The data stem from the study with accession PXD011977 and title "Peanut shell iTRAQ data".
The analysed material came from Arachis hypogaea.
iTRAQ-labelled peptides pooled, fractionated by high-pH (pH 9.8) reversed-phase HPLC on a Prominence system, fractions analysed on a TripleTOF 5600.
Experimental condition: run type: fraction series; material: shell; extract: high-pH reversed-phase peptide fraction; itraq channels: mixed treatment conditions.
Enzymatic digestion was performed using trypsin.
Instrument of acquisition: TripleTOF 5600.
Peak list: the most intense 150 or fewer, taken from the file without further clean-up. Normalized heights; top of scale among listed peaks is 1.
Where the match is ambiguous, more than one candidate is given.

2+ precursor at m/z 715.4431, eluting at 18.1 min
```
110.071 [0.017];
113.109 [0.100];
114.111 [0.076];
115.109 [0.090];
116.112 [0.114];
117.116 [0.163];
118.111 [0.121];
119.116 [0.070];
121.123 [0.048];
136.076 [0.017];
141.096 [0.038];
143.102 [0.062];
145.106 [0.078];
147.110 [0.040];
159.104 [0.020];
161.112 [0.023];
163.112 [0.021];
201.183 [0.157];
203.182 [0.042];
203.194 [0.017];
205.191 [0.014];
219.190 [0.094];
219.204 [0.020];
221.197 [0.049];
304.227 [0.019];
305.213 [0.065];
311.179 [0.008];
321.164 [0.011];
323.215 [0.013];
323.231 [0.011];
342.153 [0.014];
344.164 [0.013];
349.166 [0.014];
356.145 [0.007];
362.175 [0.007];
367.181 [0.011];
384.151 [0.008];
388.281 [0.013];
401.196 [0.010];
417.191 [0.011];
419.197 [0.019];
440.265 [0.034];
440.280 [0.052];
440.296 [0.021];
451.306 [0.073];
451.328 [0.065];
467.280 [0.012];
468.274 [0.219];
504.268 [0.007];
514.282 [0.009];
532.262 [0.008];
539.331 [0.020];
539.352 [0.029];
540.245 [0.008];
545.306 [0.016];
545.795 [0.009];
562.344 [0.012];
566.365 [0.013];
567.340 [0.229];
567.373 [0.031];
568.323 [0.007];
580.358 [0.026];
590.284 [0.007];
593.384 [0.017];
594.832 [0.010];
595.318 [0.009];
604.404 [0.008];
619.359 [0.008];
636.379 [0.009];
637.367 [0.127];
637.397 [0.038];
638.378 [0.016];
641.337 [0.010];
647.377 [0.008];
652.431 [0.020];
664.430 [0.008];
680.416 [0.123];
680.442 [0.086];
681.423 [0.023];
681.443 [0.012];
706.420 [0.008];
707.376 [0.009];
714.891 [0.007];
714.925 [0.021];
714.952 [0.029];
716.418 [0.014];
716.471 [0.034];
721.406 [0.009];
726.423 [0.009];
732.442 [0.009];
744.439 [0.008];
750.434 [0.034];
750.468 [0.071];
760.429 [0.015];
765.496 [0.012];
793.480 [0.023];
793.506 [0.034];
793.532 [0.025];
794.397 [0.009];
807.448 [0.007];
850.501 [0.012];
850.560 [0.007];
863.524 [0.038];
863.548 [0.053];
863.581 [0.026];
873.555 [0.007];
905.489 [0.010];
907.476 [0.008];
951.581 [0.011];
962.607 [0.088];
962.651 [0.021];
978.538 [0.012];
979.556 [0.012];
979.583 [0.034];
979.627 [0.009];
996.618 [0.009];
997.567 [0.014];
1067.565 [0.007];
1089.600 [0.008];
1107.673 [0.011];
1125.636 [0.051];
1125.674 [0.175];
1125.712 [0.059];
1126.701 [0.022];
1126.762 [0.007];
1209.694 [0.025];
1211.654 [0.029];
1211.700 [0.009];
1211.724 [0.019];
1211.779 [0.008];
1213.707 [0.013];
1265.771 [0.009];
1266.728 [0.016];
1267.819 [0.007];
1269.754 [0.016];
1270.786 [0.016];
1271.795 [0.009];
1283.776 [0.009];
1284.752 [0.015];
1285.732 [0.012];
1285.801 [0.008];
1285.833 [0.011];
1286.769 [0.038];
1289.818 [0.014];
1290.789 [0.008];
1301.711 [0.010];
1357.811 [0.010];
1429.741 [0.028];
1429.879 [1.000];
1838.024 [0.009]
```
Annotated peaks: y2+ +EK(+304.21) at 580.358 | y3+ +G at 637.367 | y4+ +L at 750.468 | y5+ +I at 863.548 | y6+ +V at 962.607 | b1+ +(+304.21)-Y at 468.274 | b2+ +V at 567.340 | b3+ +I at 680.416 | b4+ +L at 793.506 | b6+ +GE at 979.583 | y2-H2O+ at 562.344 | y3-H2O+ at 619.359 | y4-H2O+ at 732.442 | a1+ at 440.280 | a2+ at 539.352 | a3+ at 652.431 | a6+ at 951.581 | precursor+ at 1429.879 | immonium Y at 136.076 | cleaved tag at 305.213 | tag reporter at 113.109 | tag reporter at 114.111 | tag reporter at 115.109 | tag reporter at 116.112 | tag reporter at 117.116 | tag reporter at 118.111 | tag reporter at 119.116 | tag reporter at 121.123 | b3+ iso1 at 681.423
First choice: (+304.21)-YVILGEK(+304.21)
Match confidence: 0.85
Modifications: an iTRAQ 8-plex tag on the N-terminus and an iTRAQ 8-plex tag on K7
Precursor error: -6.0 ppm
Cleavages seen: 6 of 6
Residues whose order the peaks leave open: none